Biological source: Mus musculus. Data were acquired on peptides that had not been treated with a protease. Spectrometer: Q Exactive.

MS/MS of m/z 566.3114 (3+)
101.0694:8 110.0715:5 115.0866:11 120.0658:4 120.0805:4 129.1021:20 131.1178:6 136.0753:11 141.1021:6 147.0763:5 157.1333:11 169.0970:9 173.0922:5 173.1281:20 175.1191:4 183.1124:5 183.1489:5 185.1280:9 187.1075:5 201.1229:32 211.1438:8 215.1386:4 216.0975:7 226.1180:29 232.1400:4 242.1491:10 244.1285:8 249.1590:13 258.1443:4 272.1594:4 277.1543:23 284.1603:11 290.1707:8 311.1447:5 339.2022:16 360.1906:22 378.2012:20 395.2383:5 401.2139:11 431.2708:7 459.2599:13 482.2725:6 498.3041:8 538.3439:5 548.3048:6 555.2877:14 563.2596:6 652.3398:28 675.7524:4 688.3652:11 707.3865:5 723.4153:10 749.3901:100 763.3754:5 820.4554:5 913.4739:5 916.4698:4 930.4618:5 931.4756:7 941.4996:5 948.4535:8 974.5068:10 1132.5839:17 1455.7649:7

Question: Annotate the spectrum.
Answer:
175.1191 → y1
232.1400 → y2
555.2877 → y5
652.3398 → y6
749.3901 → y7
974.5068 → y9
1455.7649 → y13
242.1491 → b2
498.3041 → b4
723.4153 → b6
820.4554 → b7
482.2725 → int QKQP
101.0694 → imm. Q

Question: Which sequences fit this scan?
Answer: LQKQPQPQPPPPEGR (very strong)